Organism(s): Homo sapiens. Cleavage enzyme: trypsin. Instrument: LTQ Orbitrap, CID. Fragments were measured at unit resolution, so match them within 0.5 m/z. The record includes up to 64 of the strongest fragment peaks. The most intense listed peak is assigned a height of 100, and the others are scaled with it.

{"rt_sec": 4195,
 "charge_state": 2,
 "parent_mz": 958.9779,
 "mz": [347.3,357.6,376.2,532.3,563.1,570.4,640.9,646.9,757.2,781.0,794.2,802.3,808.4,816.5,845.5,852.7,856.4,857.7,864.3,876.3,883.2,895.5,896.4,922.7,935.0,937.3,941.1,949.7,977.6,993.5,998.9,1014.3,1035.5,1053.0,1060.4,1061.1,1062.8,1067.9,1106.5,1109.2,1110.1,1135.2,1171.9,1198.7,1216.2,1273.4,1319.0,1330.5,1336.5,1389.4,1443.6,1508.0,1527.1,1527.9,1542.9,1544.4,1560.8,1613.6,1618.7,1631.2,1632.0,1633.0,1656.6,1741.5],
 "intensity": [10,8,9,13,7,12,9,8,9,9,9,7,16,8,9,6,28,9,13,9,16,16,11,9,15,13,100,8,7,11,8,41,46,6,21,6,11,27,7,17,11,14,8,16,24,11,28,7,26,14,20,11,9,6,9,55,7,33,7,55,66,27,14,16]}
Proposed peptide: TTSGYAGGLSSAYGGLTSPGL
Reliability: 0.99
Lower-ranked matches: -
PTMs: none; Calculated monoisotopic mass: 1915.9163 Da; Bonds covered: 9 of 20; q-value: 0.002; Protein match: Keratin, type II cytoskeletal 8 (KRT8, P05787); Location: 415-435; Organism: Homo sapiens; Neutral mass: 1915.941 Da; Order not shown by the fragments: T1-A6, G7-L9, S11-A12, S18-L21
Identified fragments: y9 864.3, y12 1109.2, y15 1336.5, b9 808.4, b10 895.5, b13 1216.2, b14 1273.4, b15 1330.5, b16 1443.6, b17 1544.4, b6-H2O 563.1, b12-H2O 1035.5, b18-H2O 1613.6, precursor-H2O++ 949.7, b10 isotope 896.4, y12 isotope 1110.1